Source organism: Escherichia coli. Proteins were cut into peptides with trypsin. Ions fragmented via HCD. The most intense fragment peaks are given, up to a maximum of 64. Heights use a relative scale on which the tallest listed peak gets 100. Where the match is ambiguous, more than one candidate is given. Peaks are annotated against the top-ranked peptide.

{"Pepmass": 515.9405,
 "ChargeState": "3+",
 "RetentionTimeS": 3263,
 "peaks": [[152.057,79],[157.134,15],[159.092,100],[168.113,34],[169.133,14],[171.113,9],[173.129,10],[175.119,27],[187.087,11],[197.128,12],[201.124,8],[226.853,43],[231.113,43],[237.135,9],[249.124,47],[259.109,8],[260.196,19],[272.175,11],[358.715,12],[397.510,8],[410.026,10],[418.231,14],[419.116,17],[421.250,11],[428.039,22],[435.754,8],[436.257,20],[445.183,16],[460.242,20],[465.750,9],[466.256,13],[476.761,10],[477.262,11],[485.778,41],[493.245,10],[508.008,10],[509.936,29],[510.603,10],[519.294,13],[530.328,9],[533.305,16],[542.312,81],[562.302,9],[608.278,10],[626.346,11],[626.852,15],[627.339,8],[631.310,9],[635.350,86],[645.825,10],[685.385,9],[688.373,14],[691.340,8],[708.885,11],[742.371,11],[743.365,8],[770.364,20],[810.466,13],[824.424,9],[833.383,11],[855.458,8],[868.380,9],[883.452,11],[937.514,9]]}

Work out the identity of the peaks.
460.242 y4, 685.385 y6, 421.250 y7(2+), 485.778 y8(2+), 542.312 y9(2+), 635.350 y10(2+), 708.885 y11(2+), 476.761 y8-H2O(2+), 477.262 y8-NH3(2+), 533.305 y9-H2O(2+), 626.346 y10-H2O(2+), 259.109 b2-H2O, 445.183 b3-H2O, 691.340 b11-H2O(2+), 249.124 a2, 509.936 parent-H2O(3+), 159.092 Imm-W, 626.852 y10-H2O(2+) iso1

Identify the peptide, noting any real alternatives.
EFWIERPKPTDK (99%)

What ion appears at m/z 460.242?
m/z 460.242 is y4: the last 4 residues (PTDK), charge 1+.